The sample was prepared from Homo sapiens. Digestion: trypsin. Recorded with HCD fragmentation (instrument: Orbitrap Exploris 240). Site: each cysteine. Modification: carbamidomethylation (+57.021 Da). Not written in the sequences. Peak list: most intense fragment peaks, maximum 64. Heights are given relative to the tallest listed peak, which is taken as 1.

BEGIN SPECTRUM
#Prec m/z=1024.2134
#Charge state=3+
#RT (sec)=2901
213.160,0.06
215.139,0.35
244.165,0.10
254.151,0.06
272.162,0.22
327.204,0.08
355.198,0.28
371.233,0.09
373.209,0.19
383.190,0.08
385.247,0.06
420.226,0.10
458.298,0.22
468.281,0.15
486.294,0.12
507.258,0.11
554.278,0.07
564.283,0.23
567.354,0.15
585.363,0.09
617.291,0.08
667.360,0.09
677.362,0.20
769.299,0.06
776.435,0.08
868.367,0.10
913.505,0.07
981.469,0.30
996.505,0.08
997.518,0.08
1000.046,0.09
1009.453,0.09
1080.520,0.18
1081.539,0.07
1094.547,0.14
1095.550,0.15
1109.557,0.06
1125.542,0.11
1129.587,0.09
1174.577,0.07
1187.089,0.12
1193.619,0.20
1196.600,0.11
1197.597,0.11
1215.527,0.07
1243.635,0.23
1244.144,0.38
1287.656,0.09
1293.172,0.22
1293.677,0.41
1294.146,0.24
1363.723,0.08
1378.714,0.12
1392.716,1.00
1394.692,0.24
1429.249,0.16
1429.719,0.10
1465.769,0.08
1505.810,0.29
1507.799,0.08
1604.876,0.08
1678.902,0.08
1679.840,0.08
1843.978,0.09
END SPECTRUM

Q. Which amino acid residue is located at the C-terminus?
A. K (lysine).

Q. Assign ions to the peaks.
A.
y13: 1392.716
y25²⁺ M+1: 1293.677
y24²⁺ M+1: 1244.144
b2: 215.139
y14: 1505.810
b4-H2O: 355.198
y5: 564.283
y24²⁺: 1243.635
y25²⁺: 1293.172
int(LTG): 272.162
a5: 458.298
y6: 677.362
b4: 373.209
b5-H2O: 468.281
b6-H2O: 567.354
b5: 486.294
y23²⁺: 1187.089
y11 M+1: 1197.597
y4: 507.258
y10: 1125.542
y11: 1196.600
y3: 420.226
b6: 585.363
int(TGIV): 371.233
b12: 1129.587
y19²⁺: 1000.046
y15: 1604.876
b17: 1678.902
y9: 996.505
int(PVAEGY): 617.291
y7: 776.435
y10-H2O²⁺: 554.278
int(LTGI): 385.247
int(IV): 213.160
int(LTG-H2O): 254.151

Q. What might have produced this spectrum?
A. TLTGIVIDSGDGVTHVIPVAEGYVIGSCIK - fairly high

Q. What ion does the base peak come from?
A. The peak at m/z 1392.716 is assigned to y13, which represents the last 13 residues (PVAEGYVIGSCIK), charge 1+.

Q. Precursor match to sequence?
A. The theoretical m/z is 1024.2092, which gives an error of +4.1 ppm.

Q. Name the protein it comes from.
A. Actin-related protein 3C (ACTR3C, Q9C0K3), residues 33 to 62 (shared; other genes: 1).

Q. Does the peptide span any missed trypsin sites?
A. None were missed.